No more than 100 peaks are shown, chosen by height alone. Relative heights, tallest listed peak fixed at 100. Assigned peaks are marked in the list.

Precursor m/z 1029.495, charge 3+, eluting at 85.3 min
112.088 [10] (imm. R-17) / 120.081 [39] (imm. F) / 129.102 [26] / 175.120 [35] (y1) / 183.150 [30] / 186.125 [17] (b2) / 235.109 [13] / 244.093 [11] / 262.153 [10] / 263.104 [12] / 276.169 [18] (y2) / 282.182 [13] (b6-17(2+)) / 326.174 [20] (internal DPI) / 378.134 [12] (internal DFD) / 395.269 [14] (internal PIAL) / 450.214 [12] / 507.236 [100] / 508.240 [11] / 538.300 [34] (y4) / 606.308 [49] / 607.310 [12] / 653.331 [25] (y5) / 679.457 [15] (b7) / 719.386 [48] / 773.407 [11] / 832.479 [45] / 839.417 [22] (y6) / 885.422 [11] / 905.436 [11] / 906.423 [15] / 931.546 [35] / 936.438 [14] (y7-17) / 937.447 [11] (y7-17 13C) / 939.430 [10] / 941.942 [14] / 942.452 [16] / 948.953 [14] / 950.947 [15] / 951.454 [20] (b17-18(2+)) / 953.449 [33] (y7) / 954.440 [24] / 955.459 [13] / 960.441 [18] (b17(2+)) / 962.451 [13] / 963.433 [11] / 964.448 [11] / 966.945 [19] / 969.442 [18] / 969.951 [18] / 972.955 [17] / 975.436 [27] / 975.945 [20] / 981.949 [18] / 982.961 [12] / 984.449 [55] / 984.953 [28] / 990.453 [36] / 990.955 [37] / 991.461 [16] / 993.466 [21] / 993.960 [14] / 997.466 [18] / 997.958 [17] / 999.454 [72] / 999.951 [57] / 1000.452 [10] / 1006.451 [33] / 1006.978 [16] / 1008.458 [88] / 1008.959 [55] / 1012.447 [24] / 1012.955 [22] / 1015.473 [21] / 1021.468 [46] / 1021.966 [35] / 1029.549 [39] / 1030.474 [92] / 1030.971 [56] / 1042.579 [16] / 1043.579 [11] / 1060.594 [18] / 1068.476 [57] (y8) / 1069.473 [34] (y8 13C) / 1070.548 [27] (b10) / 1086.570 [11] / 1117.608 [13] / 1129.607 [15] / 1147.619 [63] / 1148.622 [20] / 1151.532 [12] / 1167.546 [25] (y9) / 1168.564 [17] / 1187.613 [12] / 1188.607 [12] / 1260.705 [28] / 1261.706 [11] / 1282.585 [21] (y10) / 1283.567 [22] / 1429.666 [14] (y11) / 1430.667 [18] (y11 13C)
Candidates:
#1 GKPIALVEM[Oxidation]DPIDFDFDVDNWDYVTR, probability 99%
Modified residues: oxidation on M9; Elemental formula: C140H204N32O45S; Share of listed intensity explained: 23%; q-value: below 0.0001; Protein: Mitochondrial transcription factor 1 (MTF1, P14908); Position in protein: 239-264; Taxon: Saccharomyces cerevisiae; Precursor neutral mass: 3085.463 Da

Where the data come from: This sample is of Saccharomyces cerevisiae origin. Recorded for this sample: material: mitochondria; genotype: wild type; method: Orbitrap Exploris 480, DDA positive mode. The peptides result from digestion with trypsin. Precursors were fragmented using HCD.